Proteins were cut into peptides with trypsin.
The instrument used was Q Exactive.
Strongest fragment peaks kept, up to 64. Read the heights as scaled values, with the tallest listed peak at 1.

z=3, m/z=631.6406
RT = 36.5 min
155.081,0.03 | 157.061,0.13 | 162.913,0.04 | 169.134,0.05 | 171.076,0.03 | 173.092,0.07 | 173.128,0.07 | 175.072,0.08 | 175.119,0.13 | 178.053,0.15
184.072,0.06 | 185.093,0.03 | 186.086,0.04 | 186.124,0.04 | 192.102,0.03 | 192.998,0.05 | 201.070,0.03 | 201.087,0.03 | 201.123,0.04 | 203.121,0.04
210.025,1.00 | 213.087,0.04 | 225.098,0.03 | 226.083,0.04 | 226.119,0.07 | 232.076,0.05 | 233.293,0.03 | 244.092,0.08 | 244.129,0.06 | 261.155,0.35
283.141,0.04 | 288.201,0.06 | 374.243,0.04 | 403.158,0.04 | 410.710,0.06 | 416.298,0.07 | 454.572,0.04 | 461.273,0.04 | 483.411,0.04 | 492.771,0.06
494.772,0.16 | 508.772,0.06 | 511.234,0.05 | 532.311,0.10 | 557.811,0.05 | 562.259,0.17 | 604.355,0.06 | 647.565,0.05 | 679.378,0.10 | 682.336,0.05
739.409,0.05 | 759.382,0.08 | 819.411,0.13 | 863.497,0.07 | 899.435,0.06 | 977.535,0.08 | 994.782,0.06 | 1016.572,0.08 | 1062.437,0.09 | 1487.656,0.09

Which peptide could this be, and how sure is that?
#1 SSSGGSGATSHNALFASINK [0.99]

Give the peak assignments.
157.061: b2-H2O | 175.072: b2 | 244.092: b3-H2O | 244.129: y2-NH3 | 261.155: y2 | 374.243: y3 | 461.273: y4 | 532.311: y5 | 557.811: y10++ | 679.378: y6 | 759.382: y15++ | 863.497: y8 | 977.535: y9